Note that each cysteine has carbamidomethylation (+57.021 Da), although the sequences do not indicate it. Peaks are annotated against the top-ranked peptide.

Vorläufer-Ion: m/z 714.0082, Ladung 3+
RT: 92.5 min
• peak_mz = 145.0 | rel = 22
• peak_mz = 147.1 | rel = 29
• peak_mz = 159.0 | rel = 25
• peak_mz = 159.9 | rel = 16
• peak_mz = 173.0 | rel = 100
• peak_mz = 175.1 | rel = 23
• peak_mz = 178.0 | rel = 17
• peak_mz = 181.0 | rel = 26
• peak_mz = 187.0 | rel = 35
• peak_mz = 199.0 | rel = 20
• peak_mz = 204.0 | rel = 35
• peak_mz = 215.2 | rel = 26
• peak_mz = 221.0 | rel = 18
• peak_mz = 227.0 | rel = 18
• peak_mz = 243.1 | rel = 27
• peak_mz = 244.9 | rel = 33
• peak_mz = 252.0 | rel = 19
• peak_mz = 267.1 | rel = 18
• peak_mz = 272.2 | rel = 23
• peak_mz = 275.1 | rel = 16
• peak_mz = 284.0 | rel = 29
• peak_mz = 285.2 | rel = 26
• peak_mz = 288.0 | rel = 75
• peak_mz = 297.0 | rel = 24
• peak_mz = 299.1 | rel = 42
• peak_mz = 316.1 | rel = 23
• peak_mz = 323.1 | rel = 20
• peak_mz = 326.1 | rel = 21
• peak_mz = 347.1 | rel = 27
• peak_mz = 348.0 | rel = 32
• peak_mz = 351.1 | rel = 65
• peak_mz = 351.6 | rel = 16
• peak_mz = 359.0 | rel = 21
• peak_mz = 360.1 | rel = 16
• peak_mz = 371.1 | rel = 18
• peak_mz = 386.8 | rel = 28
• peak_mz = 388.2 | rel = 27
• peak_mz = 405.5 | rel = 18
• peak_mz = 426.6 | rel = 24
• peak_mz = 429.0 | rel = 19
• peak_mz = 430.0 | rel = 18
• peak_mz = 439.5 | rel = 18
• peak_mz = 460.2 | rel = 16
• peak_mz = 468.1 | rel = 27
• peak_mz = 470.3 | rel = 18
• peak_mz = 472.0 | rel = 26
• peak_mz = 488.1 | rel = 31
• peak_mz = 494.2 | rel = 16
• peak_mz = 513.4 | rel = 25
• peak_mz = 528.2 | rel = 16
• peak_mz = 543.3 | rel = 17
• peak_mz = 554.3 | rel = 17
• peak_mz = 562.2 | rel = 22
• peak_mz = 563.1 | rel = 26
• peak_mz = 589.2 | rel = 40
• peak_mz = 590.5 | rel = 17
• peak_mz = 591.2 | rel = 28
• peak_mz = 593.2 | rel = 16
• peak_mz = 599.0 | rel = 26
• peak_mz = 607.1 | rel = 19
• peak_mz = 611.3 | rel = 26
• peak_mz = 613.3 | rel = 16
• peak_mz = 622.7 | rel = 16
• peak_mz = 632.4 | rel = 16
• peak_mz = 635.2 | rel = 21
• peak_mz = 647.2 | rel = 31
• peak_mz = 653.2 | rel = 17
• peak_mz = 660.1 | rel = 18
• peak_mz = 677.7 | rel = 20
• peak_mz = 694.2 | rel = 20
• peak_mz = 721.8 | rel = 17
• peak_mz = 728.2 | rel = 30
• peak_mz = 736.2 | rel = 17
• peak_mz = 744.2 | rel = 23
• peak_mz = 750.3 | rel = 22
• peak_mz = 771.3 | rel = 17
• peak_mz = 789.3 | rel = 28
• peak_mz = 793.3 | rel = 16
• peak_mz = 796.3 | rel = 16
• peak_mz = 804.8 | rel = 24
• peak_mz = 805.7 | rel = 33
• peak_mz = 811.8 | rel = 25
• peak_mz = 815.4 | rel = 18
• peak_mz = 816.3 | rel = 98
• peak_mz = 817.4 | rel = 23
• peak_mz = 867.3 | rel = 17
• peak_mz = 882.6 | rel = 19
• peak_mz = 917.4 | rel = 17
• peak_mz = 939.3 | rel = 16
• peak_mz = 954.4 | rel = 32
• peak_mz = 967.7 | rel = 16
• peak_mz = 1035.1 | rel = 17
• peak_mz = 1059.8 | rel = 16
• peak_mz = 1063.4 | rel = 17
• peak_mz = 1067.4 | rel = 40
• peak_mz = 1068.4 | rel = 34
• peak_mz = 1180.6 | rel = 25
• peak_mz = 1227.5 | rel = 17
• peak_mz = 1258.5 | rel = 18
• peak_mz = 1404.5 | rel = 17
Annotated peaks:
175.1 y1
563.1 y5
472.0 b5
351.1 b7^2
816.3 b8
632.4 b13^2
371.1 y3-H2O
288.0 y2 or b3
789.3 b16^2 or y7-NH3
817.4 b8 M+1
Plausible peptides: {"TEGPSKTDDSTSGARSSSTIR": "tentative, 50%"}
Measured neutral mass: 2139.003 Da

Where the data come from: Enzymatic digestion was performed using trypsin. Fragmentation technique: HCD. Fragments were measured at unit resolution, so match them within 0.5 m/z.